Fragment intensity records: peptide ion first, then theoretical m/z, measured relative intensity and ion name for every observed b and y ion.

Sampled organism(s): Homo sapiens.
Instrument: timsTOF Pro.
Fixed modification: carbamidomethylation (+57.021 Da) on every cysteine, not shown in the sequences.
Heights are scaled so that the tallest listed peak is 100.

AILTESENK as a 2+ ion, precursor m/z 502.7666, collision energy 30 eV
261.1557 43 y(2)
477.2303 32 y(4)
606.2729 60 y(5)
707.3206 56 y(6)
744.3774 61 b(7)
820.4047 100 y(7)
858.4203 33 b(8)
933.4888 24 y(8)

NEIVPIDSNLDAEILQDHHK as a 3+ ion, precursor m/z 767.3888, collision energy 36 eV
244.0928 42 b(2)
357.1768 43 b(3)
421.2306 25 y(3)
456.2453 100 b(4)
659.8411 39 y(11)(2+)
664.3162 34 y(5)
716.8626 44 y(12)(2+)
760.3786 16 y(13)(2+)
777.4002 24 y(6)
817.8921 36 y(14)(2+)
874.4341 22 y(15)(2+)
890.4843 17 y(7)
922.9605 74 y(16)(2+)
972.4947 52 y(17)(2+)
1029.0367 33 y(18)(2+)
1090.5640 27 y(9)
1205.5909 25 y(10)

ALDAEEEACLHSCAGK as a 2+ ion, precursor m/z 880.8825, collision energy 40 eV
300.1554 63 b(3)
500.2351 63 b(5)
522.2341 90 y(5)
629.2777 72 b(6)
659.2930 51 y(6)
758.3203 9 b(7)
772.3770 40 y(7)
932.4077 56 y(8)
1132.4874 100 y(10)
1239.5310 65 b(11)
1261.5300 10 y(11)

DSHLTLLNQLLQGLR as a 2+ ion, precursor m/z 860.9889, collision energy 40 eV
340.1252 100 b(3)
667.3409 70 b(6)
827.5098 75 y(7)
1054.6367 43 y(9)
1135.6106 35 b(10)
1268.7686 94 y(11)

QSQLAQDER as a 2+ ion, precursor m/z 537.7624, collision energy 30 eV
216.0979 91 b(2)
304.1616 87 y(2)
419.1885 37 y(3)
457.2405 69 b(4)
547.2471 29 y(4)
618.2842 100 y(5)
731.3682 24 y(6)
859.4268 40 y(7)
946.4589 69 y(8)

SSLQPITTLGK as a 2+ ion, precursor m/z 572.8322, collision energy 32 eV
418.2660 36 y(4)
513.2667 27 b(5)
519.3137 52 y(5)
729.4505 100 y(7)
857.5091 25 y(8)
970.5931 15 y(9)

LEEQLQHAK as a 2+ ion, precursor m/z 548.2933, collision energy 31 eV
243.1339 73 b(2)
483.2674 33 y(4)
596.3515 74 y(5)
613.3192 89 b(5)
724.4100 74 y(6)
741.3777 100 b(6)
853.4526 8 y(7)
982.4952 53 y(8)

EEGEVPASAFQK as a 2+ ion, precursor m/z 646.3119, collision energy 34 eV
422.2398 13 y(3)
445.1565 23 b(4)
493.2769 12 y(4)
544.2249 10 b(5)
580.3090 26 y(5)
651.3461 46 y(6)
748.3988 100 y(7)
799.3469 18 b(8)
847.4672 20 y(8)
976.5098 10 y(9)
1033.5312 23 y(10)

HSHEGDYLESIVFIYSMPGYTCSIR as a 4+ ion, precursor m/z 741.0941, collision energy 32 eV
413.6594 46 b(7)(2+)
477.2291 52 y(8)(2+)
542.7493 79 y(9)(2+)
578.2387 100 b(10)(2+)
634.7808 77 b(11)(2+)
636.3134 26 y(5)
663.2481 60 b(6)
684.3149 37 b(12)(2+)
757.8492 32 b(13)(2+)
814.3912 53 b(14)(2+)
826.3115 39 b(7)
856.3982 15 y(7)
939.3955 17 b(8)
939.4388 49 b(16)(2+)
953.4509 56 y(8)
1068.4381 9 b(9)
1068.5288 26 y(18)(2+)
1155.4701 21 b(10)
1334.5868 4 y(11)
1367.6227 22 b(12)

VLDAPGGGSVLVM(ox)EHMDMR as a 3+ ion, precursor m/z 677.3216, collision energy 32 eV
213.1598 69 b(2)
328.1867 77 b(3)
689.2858 57 y(5)
767.8442 61 y(14)(2+)
805.3893 73 b(16)(2+)
816.3705 100 y(15)(2+)
909.4026 77 y(17)(2+)
966.5255 53 b(11)
1064.4321 38 y(8)

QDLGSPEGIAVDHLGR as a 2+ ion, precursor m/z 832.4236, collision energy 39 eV
244.0928 24 b(2)
345.2245 54 y(3)
357.1768 56 b(3)
414.1983 34 b(4)
482.2834 100 y(4)
501.2303 5 b(5)
597.3104 60 y(5)
598.2831 64 b(6)
696.3787 11 y(6)
727.3257 60 b(7)
767.4159 69 y(7)
784.3472 33 b(8)
880.4999 48 y(8)
897.4312 30 b(9)
937.5214 27 y(9)
968.4683 27 b(10)
1066.5640 7 y(10)
1067.5367 28 b(11)
1163.6167 86 y(11)
1250.6488 56 y(12)
1307.6703 13 y(13)
1420.7543 11 y(14)
1432.7067 26 b(14)

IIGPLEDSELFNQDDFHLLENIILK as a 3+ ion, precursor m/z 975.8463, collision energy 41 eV
227.1754 81 b(2)
260.1969 52 y(2)
494.3337 47 b(5)
623.3763 54 b(6)
738.4033 53 b(7)
842.5346 70 y(7)
856.4543 57 y(14)(2+)
929.9885 69 y(15)(2+)
954.4778 43 b(9)
955.6187 73 y(8)
1067.5619 92 b(10)
1094.5679 94 y(18)(2+)
1152.0813 95 y(19)(2+)
1214.6304 52 b(11)
1216.6027 100 y(20)(2+)
1220.5870 66 b(21)(2+)
1350.1818 63 y(23)(2+)